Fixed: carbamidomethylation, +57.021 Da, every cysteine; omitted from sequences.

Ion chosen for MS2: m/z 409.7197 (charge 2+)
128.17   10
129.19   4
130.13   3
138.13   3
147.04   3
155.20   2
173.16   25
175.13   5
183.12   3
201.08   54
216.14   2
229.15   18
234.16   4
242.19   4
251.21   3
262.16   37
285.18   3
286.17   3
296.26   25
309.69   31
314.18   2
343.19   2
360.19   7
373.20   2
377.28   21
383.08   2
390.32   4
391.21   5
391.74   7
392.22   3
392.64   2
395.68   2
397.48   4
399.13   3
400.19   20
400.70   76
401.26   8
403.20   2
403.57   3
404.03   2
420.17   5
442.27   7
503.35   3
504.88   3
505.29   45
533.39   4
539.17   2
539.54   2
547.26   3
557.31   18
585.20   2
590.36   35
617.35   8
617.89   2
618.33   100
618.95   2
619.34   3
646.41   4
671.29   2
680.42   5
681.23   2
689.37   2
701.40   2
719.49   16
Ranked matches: {"VTIQDSR": "confident, 98%"}
Chemical formula: C33H59N11O13
Theoretical neutral mass: 817.4294 Da
Precursor mass error: -5.5 ppm
Explained intensity: 67%
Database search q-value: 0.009
Source protein: Small nuclear ribonucleoprotein-associated protein (AB1Y20_003602, A0AB34J7A5)
Protein positions: 25-31
Order not fixed by the main ion series: none
Ion assignments: 175.13 [y1]; 262.16 [y2]; 377.28 [y3]; 505.29 [y4]; 618.33 [y5]; 309.69 [y5++]; 719.49 [y6]; 201.08 [b2]; 314.18 [b3]; 442.27 [b4]; 557.31 [b5]; 701.40 [y6-H2O]; 183.12 [b2-H2O]; 296.26 [b3-H2O]; 173.16 [a2]; 400.70 [parent-H2O++]

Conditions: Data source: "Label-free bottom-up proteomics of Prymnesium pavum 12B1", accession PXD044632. Sample species: Prymnesium parvum. Sample conditions: strain: 12B1; material: lyophilized cell pellet; extract: tryptic peptides (urea/SDS lysate). Protein digestion was performed with trypsin. MS/MS on Orbitrap Fusion, fragmentation by CID. Low-resolution MS/MS; allow 0.5 m/z on fragment masses.